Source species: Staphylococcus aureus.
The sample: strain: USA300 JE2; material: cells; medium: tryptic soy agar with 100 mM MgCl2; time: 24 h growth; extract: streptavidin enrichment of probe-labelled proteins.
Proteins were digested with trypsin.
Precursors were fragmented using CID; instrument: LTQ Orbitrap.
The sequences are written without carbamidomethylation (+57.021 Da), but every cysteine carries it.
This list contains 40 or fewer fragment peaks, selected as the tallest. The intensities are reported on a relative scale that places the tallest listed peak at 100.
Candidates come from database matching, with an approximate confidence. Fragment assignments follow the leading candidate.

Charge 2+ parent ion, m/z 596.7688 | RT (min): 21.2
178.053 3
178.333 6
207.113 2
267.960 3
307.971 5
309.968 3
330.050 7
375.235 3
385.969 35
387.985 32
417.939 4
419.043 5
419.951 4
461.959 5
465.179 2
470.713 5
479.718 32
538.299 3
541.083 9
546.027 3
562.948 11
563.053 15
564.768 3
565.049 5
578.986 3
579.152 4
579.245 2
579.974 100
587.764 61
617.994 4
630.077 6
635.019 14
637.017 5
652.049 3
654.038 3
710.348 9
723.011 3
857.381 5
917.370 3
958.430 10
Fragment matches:
y3+: 375.235
y4+: 538.299
y6+: 710.348
y7+: 857.381
y8+: 958.430
y8++: 479.718
b8+: 917.370
y8-H2O++: 470.713
b4-H2O+: 465.179
a2+: 207.113
prec-CH4SO++: 564.768
prec-H2O++: 587.764
Assignment: SFTM[Oxidation]GDYVTR
Probability: 0.99
Close rivals: none
Modifications: oxidation on M4 | Elemental formula: C51H77N13O18S | Precursor mass error: +0.0 ppm | Share of listed intensity explained: 31% | Bond coverage: 6 of 9 | Protein match: Probable manganese-dependent inorganic pyrophosphatase (ppaC, P65752) | Position in protein: 206-215 | Protein's organism: Staphylococcus aureus